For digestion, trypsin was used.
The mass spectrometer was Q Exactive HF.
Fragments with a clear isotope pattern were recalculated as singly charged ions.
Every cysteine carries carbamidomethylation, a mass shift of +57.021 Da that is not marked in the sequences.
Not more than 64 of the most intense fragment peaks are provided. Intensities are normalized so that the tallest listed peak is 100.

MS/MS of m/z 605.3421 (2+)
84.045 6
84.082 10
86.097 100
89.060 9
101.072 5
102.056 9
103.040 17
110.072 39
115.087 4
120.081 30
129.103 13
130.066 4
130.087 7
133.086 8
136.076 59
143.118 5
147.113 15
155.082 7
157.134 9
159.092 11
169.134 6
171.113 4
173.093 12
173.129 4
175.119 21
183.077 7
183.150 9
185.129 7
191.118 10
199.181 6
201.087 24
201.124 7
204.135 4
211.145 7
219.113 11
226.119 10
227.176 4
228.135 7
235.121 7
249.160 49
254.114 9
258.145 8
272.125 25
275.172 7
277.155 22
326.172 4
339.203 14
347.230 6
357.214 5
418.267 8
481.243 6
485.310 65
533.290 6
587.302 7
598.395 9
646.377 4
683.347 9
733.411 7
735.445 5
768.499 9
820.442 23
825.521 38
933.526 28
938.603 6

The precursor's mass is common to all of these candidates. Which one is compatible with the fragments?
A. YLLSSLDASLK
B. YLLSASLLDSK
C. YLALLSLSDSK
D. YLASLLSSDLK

A, which is YLLSSLDASLK. For the b and y ions, the match counts are 9 for A, 5 for B, 3 for C and 3 for D.

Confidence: secure, 99%
Assigned peaks: 86.097 immonium L/I, 136.076 immonium Y, 249.160 a2, 933.526 y9, 820.442 y8, 277.155 b2, 147.113 y1, 129.103 y1-H2O, 84.082 immonium K-NH3, 258.145 y5-H2O++, 418.267 y4, 130.087 y1-NH3, 733.411 y7, 533.290 y5, 347.230 y3, 646.377 y6